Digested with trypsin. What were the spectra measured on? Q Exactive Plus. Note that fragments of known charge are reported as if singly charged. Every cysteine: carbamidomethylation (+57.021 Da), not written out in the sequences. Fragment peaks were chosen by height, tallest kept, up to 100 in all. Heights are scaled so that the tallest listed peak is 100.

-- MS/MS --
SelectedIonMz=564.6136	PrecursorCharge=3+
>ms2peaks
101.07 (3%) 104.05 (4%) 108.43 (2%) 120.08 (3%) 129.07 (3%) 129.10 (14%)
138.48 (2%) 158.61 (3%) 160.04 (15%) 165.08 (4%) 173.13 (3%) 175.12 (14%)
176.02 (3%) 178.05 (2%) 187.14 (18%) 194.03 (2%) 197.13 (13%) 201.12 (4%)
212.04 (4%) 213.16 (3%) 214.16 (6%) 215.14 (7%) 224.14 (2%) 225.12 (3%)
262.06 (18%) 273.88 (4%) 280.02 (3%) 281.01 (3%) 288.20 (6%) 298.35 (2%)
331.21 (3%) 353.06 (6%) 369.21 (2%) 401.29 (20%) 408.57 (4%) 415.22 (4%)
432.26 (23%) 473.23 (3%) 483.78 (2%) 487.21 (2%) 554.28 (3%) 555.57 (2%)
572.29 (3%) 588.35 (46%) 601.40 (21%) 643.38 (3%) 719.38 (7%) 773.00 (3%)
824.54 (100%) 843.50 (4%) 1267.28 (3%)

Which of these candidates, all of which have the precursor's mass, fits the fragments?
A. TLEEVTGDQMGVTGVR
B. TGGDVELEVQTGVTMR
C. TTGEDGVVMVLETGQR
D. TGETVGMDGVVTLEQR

A - TLEEVTGDQMGVTGVR.

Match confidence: 99%
Fragment ions:
mz,ion
101.07,Imm-Q
104.05,Imm-M
175.12,y1
187.14,a2
197.13,b2-18
215.14,b2
331.21,y3
432.26,y4
473.23,b4
554.28,b5-18
572.29,b5
588.35,y6
719.38,y7